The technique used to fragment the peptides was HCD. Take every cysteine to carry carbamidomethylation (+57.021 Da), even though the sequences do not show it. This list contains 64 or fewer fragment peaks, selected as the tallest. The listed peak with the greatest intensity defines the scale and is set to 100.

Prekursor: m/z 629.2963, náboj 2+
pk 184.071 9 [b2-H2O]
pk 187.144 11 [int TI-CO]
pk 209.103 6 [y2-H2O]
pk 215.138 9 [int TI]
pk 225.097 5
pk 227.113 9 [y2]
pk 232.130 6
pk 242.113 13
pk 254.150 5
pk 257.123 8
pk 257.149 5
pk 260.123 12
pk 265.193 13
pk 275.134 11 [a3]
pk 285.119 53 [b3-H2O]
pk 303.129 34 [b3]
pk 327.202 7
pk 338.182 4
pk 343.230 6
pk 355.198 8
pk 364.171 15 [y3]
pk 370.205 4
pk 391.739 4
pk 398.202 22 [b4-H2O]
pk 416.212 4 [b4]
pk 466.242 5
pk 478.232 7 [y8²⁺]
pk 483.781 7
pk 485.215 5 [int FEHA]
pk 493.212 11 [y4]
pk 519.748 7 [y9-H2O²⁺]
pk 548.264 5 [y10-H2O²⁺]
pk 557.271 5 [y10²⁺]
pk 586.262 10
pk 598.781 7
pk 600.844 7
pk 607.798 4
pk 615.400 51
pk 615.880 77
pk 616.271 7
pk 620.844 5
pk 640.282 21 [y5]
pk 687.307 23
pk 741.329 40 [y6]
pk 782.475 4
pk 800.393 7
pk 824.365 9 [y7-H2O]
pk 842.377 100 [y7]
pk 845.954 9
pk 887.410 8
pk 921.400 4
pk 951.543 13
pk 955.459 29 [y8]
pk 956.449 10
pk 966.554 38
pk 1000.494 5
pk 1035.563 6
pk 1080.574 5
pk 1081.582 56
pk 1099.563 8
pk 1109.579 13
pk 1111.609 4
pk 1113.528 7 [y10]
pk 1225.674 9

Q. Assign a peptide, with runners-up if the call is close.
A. [Carbamyl]-TGTITTFEHAH (secure)